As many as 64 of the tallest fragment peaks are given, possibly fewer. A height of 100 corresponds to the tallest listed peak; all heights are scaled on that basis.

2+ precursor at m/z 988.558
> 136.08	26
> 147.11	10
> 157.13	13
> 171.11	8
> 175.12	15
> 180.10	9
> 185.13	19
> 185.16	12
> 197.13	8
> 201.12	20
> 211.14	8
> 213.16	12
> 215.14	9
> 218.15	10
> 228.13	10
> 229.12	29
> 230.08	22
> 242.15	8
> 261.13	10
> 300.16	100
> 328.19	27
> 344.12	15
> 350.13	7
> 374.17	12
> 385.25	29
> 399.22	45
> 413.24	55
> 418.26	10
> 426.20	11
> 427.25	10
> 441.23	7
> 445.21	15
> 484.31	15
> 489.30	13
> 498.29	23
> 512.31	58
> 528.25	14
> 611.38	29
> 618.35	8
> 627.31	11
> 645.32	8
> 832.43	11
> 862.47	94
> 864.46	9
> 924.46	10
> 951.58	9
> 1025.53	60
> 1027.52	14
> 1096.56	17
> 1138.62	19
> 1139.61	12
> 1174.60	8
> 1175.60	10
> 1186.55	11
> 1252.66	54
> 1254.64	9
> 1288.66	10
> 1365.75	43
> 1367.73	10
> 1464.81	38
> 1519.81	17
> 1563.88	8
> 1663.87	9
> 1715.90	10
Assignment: AIDLVVLNLYPFEATVAK
Reliability: 99%
Modifications: none | Chemical formula: C94H150N20O26 | Monoisotopic mass: 1975.1030 Da | Species: Ectocarpus siliculosus | Precursor neutral mass: 1975.101 Da | Order not shown by the fragments: A1-I2, P11-F12, T15-V16
Matched peaks:
> 136.08	26 (imm. Y)
> 147.11	10 (y1+)
> 157.13	13 (a2+)
> 171.11	8 (int(VA))
> 175.12	15 (?)
> 180.10	9 (?)
> 185.13	19 (b2+)
> 185.16	12 (int(LV-CO))
> 197.13	8 (?)
> 201.12	20 (y2-NH3+)
> 211.14	8 (?)
> 213.16	12 (int(LV))
> 215.14	9 (?)
> 218.15	10 (y2+)
> 228.13	10 (int(LN))
> 229.12	29 (int(ID))
> 230.08	22 (?)
> 242.15	8 (?)
> 261.13	10 (int(YP))
> 300.16	100 (b3+)
> 328.19	27 (int(DLV))
> 344.12	15 (?)
> 350.13	7 (?)
> 374.17	12 (int(PFE))
> 385.25	29 (a4+)
> 399.22	45 (?)
> 413.24	55 (b4+)
> 418.26	10 (y4+)
> 426.20	11 (?)
> 427.25	10 (int(DLVV))
> 441.23	7 (?)
> 445.21	15 (int(PFEA))
> 484.31	15 (a5+)
> 489.30	13 (y5+)
> 498.29	23 (?)
> 512.31	58 (b5+)
> 528.25	14 (?)
> 611.38	29 (b6+)
> 618.35	8 (y6+)
> 627.31	11 (?)
> 645.32	8 (int(PFEATV))
> 832.43	11 (?)
> 862.47	94 (y8+)
> 864.46	9 (?)
> 924.46	10 (?)
> 951.58	9 (?)
> 1025.53	60 (y9+)
> 1027.52	14 (?)
> 1096.56	17 (?)
> 1138.62	19 (y10+)
> 1139.61	12 (?)
> 1174.60	8 (?)
> 1175.60	10 (?)
> 1186.55	11 (?)
> 1252.66	54 (y11+)
> 1254.64	9 (?)
> 1288.66	10 (?)
> 1365.75	43 (y12+)
> 1367.73	10 (?)
> 1464.81	38 (y13+)
> 1519.81	17 (?)
> 1563.88	8 (y14+)
> 1663.87	9 (?)
> 1715.90	10 (?)

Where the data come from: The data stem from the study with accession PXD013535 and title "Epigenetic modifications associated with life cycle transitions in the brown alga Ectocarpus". Material from Ectocarpus siliculosus was analysed. Sample conditions: strain: Ec32; material: histones from isolated nuclei; extract: acid-extracted histones, SDS-PAGE gel band, protease digest. Digestion of the proteins employed trypsin. Note that the data were acquired on Q Exactive HF-X with HCD fragmentation.